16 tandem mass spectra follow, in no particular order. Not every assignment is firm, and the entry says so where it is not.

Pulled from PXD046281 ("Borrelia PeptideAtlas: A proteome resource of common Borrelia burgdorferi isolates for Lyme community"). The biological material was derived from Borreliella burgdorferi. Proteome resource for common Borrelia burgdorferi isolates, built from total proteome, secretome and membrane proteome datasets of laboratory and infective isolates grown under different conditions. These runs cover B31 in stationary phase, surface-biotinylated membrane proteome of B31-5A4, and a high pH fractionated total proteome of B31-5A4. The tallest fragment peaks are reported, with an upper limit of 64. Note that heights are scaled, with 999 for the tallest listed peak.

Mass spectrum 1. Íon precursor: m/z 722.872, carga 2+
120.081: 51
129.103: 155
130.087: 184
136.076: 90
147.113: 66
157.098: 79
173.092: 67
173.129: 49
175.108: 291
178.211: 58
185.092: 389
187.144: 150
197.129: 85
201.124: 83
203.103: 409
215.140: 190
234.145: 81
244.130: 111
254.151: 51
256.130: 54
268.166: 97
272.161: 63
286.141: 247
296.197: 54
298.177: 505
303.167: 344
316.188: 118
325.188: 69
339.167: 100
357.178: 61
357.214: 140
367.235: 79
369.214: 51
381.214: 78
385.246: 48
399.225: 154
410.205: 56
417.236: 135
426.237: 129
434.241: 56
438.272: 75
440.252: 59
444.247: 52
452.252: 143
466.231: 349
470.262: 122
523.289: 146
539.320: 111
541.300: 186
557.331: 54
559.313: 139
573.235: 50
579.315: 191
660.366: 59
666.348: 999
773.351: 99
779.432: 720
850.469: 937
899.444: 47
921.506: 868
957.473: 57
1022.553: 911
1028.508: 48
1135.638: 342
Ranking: no confident match

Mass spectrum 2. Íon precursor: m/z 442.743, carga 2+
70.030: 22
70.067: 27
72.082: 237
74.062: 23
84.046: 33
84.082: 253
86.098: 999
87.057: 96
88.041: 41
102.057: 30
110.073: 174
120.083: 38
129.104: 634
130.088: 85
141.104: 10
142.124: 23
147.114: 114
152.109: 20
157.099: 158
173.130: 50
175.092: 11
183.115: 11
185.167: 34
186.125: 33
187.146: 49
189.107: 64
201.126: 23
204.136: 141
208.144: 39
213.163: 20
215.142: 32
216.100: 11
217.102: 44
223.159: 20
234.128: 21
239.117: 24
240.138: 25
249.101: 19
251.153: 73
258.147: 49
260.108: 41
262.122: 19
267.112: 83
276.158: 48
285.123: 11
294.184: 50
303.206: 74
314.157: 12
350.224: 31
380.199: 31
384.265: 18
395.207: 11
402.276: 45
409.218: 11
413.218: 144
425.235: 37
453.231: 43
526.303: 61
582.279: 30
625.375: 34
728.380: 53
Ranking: no reliable match

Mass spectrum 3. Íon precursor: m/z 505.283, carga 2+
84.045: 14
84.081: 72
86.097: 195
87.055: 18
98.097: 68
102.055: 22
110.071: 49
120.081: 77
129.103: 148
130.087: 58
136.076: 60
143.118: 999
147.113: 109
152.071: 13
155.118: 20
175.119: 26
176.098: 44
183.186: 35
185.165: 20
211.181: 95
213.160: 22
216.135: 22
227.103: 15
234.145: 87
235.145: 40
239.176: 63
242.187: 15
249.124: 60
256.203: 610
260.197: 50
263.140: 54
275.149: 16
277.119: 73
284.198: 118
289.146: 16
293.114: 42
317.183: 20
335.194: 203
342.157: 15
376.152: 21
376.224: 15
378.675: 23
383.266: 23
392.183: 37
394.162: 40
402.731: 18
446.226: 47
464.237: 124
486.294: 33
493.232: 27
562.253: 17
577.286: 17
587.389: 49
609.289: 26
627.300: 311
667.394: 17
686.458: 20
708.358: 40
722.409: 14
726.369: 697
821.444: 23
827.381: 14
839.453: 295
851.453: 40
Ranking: none found

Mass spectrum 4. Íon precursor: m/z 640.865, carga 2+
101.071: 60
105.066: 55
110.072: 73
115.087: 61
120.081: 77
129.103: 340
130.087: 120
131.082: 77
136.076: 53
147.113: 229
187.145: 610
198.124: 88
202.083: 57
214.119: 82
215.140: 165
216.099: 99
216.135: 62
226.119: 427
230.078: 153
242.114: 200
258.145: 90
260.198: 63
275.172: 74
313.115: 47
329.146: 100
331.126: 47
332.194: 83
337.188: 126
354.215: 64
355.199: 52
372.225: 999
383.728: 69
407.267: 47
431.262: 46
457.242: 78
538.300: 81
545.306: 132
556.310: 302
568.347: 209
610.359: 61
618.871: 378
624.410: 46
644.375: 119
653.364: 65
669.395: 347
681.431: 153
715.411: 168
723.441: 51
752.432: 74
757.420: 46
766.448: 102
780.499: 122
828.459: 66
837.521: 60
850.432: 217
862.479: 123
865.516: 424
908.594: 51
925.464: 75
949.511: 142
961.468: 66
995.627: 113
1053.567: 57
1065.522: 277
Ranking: unassigned

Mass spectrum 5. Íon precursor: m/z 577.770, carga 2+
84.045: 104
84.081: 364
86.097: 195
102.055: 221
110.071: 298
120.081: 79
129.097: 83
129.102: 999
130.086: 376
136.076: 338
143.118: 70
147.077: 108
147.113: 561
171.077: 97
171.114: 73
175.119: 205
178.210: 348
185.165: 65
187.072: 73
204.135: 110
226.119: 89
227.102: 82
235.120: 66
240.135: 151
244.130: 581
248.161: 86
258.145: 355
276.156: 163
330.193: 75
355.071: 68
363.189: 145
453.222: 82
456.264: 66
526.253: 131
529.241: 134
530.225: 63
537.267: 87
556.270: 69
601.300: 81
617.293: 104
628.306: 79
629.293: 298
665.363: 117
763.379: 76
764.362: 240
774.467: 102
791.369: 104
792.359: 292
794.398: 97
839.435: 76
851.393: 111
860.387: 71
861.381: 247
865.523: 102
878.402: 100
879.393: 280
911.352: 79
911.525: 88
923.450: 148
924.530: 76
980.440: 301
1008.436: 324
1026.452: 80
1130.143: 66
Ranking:
1. KQNLIS(ph)N(deam)EK: likely, 65%
2. KQN(deam)LIS(ph)NEK: long shot, 15%
3. KQNLIS(ph)NEK picked at isotope +1: long shot, 15%
4. KQ(deam)NLIS(ph)NEK: long shot, 5%
Explained peaks, assuming the first:
mz,ion
129.102,y1-H2O+
147.113,y1+
130.086,y1-NH3+
84.081,Imm-K-NH3
258.145,y2-H2O+
1008.436,b8+
980.440,a8+
879.393,b7+
861.381,b7-H2O+
764.362,b6+
102.055,Imm-E
86.097,Imm-L/I
276.156,y2+
240.135,b2-NH3+
851.393,a7+
84.045,Imm-E-H2O
1026.452,y8+

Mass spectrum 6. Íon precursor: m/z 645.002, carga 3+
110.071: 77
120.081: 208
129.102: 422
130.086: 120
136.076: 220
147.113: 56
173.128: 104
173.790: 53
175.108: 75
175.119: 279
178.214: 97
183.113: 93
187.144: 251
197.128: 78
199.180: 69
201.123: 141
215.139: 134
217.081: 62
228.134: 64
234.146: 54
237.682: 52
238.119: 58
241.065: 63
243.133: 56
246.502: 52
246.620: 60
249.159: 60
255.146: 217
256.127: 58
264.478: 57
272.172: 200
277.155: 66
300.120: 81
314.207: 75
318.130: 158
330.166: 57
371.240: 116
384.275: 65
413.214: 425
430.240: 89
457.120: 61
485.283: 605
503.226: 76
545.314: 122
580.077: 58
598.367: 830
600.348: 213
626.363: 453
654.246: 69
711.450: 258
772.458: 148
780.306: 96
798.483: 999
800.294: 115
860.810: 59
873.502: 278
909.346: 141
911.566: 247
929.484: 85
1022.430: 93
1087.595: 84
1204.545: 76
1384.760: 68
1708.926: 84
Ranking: unidentified

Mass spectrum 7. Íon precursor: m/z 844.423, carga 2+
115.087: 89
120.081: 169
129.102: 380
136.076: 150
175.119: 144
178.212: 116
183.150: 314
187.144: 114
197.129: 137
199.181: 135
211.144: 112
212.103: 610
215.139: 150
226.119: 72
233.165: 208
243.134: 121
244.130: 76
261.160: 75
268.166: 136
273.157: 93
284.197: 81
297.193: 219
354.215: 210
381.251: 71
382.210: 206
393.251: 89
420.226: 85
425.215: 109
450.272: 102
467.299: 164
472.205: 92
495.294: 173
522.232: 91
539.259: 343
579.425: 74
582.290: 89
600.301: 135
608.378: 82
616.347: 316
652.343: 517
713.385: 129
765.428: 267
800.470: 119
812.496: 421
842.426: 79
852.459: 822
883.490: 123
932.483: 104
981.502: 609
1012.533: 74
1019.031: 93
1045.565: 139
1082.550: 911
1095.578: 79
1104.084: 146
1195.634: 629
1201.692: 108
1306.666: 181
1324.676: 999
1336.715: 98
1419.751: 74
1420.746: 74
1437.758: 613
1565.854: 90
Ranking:
1. (ac)-KIELT(ph)ESLINSYR: near certain, 98%
Explained peaks:
mz,ion
852.459,y7+
981.502,y8+
652.343,y5+
539.259,y4+
765.428,y6+
1306.666,y11-H3PO4+
136.076,Imm-Y
175.119,y1+
425.215,y3+
522.232,y4-NH3+
284.197,b2+
1420.746,y12-H3PO4+ 13C
1419.751,y12-H3PO4+

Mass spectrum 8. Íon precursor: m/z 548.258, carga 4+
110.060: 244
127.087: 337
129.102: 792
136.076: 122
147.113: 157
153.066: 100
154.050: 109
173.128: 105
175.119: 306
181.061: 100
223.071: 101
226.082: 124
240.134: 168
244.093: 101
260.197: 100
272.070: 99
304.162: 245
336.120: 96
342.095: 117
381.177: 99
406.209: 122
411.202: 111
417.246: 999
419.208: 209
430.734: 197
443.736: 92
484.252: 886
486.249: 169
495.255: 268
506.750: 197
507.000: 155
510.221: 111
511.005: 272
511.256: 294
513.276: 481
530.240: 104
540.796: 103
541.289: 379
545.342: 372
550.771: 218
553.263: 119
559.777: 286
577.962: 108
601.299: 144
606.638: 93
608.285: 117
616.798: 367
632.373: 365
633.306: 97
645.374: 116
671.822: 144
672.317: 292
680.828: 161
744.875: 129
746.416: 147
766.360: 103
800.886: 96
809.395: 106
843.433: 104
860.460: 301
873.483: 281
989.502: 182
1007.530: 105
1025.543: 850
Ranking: no reliable match

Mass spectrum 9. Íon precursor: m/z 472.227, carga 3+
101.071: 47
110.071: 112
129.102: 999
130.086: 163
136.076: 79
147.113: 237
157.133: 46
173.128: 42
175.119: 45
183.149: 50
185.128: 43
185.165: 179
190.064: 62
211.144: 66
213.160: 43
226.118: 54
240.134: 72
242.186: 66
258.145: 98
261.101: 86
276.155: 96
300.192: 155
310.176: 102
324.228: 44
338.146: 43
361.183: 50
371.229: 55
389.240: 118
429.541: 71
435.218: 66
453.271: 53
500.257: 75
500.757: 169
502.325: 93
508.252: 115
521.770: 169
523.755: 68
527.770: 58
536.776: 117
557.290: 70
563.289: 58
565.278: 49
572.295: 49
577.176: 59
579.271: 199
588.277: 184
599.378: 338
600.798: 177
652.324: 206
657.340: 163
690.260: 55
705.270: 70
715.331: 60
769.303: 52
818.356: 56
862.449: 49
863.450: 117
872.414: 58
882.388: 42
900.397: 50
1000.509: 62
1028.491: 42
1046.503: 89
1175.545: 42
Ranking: not identified

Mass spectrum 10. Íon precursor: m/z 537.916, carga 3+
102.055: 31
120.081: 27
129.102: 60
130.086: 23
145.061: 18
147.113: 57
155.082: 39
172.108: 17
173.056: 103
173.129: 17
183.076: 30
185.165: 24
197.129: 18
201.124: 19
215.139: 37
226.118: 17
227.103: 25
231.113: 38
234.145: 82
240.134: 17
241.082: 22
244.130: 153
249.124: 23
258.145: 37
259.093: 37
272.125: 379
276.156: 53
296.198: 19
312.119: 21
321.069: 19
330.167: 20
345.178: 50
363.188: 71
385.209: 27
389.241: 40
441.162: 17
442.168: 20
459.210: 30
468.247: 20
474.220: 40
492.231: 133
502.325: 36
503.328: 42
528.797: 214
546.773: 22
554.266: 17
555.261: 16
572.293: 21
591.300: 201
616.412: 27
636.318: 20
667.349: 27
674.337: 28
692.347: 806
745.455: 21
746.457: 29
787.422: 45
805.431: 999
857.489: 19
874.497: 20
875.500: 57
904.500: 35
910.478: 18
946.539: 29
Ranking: no confident match

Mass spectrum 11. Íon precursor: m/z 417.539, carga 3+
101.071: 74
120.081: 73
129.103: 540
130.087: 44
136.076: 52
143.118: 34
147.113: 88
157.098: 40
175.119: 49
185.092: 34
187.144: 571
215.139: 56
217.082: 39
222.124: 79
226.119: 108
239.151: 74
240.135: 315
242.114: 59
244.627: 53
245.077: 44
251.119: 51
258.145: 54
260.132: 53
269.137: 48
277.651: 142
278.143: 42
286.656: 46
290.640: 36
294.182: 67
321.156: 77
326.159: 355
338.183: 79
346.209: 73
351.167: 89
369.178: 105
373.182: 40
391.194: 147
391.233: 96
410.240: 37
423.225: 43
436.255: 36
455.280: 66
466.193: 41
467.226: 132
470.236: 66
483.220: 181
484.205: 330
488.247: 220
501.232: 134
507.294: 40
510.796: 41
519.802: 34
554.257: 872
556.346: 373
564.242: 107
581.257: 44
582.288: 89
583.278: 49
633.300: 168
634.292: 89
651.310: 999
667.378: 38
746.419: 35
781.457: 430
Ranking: not identified

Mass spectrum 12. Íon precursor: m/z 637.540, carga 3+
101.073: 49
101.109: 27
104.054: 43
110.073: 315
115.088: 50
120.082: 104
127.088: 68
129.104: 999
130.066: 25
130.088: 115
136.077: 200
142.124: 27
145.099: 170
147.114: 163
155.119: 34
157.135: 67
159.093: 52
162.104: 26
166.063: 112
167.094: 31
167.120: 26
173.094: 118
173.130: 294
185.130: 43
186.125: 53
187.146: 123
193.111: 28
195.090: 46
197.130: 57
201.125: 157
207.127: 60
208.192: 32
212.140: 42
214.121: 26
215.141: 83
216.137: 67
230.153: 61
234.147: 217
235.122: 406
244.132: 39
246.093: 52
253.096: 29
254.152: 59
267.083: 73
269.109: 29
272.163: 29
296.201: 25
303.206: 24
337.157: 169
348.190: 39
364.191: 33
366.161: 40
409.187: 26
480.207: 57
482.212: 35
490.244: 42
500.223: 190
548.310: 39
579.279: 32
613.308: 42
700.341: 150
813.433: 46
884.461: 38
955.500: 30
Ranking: no reliable match

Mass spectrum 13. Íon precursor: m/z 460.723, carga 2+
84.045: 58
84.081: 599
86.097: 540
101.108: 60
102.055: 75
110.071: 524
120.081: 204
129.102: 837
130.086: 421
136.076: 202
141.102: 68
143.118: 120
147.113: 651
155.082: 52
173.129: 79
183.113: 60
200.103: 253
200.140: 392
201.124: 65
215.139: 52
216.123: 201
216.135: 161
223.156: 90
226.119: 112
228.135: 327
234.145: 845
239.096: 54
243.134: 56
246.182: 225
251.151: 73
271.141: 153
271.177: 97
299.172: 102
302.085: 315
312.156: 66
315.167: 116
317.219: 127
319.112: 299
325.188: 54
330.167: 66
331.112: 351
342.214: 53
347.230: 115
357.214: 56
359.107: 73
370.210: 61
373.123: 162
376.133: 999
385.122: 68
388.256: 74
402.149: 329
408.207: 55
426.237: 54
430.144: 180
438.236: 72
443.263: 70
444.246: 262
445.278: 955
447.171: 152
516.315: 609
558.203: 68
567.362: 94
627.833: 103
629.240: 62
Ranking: unassigned

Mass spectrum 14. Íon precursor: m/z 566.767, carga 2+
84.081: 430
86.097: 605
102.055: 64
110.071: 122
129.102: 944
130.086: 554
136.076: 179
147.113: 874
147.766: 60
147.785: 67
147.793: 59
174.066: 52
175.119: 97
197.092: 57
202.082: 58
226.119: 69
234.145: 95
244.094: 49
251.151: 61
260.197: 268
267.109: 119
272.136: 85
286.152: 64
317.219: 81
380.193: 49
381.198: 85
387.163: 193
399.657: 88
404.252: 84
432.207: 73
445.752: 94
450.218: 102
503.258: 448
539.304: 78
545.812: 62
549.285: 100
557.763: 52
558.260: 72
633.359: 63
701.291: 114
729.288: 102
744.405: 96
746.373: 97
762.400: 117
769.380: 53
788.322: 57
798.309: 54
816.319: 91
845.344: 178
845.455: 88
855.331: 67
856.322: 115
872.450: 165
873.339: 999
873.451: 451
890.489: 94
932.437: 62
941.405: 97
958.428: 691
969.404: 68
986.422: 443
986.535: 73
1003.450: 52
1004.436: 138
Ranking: no peptide assigned

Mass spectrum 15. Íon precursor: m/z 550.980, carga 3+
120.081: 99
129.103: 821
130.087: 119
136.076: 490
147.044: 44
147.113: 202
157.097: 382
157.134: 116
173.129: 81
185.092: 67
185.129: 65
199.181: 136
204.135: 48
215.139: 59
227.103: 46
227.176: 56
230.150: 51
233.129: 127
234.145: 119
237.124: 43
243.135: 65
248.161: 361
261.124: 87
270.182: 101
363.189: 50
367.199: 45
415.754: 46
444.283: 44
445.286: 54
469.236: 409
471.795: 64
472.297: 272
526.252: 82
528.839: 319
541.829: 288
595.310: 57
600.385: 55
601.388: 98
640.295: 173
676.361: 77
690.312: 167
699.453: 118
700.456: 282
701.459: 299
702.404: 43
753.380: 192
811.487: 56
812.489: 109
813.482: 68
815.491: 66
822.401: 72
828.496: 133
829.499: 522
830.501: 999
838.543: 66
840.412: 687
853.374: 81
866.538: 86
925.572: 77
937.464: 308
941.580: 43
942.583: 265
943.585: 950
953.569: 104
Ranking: not identified

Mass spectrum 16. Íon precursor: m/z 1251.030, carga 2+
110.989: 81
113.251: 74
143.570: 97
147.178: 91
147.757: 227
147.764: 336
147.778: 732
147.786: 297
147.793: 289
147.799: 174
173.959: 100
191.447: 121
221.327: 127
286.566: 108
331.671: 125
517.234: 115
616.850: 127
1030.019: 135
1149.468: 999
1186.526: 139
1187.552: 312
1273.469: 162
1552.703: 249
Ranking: not identified